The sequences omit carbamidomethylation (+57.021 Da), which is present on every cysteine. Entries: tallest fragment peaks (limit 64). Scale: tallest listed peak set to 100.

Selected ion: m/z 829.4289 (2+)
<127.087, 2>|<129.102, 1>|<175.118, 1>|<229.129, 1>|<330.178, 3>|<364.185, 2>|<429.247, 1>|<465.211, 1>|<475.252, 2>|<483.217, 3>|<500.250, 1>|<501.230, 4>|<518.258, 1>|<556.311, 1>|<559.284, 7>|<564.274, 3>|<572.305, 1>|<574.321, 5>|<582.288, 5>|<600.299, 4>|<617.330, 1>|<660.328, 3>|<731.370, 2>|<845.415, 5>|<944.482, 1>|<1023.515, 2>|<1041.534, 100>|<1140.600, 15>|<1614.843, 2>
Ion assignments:
mz,ion
1041.534,y10
1140.600,y11
559.284,y5
845.415,y8
501.230,b5-NH3
600.299,b6-NH3
330.178,internal TGK(carb)
660.328,y6
731.370,y7
1023.515,y10-H2O
229.129,y2-NH3
944.482,y9
175.118,y1
500.250,b5-H2O
518.258,b5
617.330,b6
429.247,internal TGK(carb)V
What it could be:
* TSTGK(carb)VPVNATPESAR, toss-up
* (carb)-TSTGKVPVNATPESAR, long shot
Positional isomers that this scan does not fully resolve.
Observed mass: 1656.843 Da

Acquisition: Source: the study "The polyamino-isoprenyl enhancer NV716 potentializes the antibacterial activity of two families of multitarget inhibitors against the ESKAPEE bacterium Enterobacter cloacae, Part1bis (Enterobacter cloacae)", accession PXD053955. The analysed material came from Enterobacter cloacae. Recorded for this sample: strain: ATCC 23355; material: cell lysate; extract: streptavidin enrichment of click-labelled proteins. The digesting enzyme was trypsin. The mass spectrometer used for acquisition was Q Exactive Plus. Charge deconvolution was applied to those fragments whose charge was readable.